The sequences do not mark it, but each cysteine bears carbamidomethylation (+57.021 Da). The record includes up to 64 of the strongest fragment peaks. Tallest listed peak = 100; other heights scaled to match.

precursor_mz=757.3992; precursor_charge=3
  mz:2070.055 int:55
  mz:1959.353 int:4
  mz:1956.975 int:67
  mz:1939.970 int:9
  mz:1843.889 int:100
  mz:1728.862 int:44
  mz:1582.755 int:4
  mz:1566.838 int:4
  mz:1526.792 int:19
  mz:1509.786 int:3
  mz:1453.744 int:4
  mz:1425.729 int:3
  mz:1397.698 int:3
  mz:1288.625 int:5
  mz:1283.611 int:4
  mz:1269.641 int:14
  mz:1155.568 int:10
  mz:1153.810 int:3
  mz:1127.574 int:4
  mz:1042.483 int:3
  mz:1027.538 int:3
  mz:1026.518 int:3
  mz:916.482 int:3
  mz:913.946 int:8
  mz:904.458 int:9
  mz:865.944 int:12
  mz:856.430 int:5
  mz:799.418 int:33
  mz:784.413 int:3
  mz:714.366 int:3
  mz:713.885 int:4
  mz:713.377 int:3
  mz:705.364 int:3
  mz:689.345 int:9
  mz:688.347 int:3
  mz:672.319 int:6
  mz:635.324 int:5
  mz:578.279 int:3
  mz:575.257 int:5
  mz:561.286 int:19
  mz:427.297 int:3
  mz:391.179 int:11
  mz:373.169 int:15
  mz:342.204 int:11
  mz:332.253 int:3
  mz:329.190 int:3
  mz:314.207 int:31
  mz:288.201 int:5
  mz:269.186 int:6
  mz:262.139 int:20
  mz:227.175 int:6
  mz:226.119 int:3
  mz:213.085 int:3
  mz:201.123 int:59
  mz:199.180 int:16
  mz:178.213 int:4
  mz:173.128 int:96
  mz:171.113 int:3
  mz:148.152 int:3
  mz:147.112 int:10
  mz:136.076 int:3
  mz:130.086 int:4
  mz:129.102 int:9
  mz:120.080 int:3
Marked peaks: y17 = 1843.889 | a2 = 173.128 | y18 = 1956.975 | b2 = 201.123 | y19 = 2070.055 | y16 = 1728.862 | y15(2+) = 799.418 | b3 = 314.207 | y2 = 262.139 | y5 = 561.286 | y14 = 1526.792 | IL-28 internal = 199.180 | y3-18 = 373.169 | y12 = 1269.641 | y3 = 391.179 | LLD internal = 342.204 | y11-17 = 1155.568 | y1 = 147.112 | y1-18 = 129.102 | y18-17 = 1939.970 | y6 = 689.345 | y17-17(2+) = 913.946 | IL internal = 227.175 | y6-17 = 672.319 | y12(2+) = 635.324 | y16-17(2+) = 856.430 | y1-17 = 130.086 | y13(2+) M+1 = 713.885 | y7-18 = 784.413 | PAG internal = 226.119 | GI internal = 171.113 | y11-17(2+) = 578.279 | y9-18 = 1026.518 | y13(2+) = 713.377 | ATR internal = 329.190 | y13 = 1425.729
Interpretation: SILLDMATRPAGQNLQGIEDK - 0.99
Theoretical neutral mass: 2269.1736 Da
Error: +0.9 ppm
Explained intensity: 86%
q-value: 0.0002
Precursor neutral mass: 2269.176 Da
Stretches of unproven order: S1-I2, P10-L15, G17-I18

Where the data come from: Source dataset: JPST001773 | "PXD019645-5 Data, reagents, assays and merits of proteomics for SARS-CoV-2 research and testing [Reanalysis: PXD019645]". Cleavage enzyme: trypsin. Instrument of acquisition: Orbitrap Fusion Lumos.